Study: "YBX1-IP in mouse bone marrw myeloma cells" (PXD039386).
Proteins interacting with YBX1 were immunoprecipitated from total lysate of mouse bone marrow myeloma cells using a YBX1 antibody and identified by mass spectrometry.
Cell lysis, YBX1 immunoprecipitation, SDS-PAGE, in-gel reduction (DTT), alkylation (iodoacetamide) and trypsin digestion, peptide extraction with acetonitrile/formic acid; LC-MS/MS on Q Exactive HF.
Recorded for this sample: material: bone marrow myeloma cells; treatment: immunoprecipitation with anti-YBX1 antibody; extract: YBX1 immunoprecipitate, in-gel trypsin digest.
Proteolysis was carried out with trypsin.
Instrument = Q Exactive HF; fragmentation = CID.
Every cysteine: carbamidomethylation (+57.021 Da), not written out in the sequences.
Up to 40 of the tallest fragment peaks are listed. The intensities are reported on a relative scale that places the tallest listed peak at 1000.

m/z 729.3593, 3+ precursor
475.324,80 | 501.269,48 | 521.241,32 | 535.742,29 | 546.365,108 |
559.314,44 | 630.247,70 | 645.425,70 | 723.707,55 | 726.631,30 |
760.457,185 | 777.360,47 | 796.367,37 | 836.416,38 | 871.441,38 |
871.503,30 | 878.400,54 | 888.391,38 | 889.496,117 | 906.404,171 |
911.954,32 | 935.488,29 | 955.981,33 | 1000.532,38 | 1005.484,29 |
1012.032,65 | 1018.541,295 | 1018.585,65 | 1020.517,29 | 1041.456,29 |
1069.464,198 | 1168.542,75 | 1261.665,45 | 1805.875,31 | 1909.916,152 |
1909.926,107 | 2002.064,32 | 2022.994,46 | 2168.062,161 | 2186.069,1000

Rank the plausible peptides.
YLSHFEEYVEEDVASLKK [confident, 99%]

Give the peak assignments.
- 475.32: y4
- 546.37: y5
- 645.43: y6
- 760.46: y7
- 889.50: y8
- 1018.54: y9
- 559.31: y10(2+)
- 911.95: y15(2+)
- 1909.92: y16
- 2022.99: y17
- 777.36: b6
- 906.40: b7
- 1069.46: b8
- 1168.54: b9
- 871.50: y8-H2O
- 1000.53: y9-H2O
- 501.27: y9-NH3(2+)
- 1805.88: y15-NH3
- 888.39: b7-H2O
- 878.40: a7
- 2186.07: precursor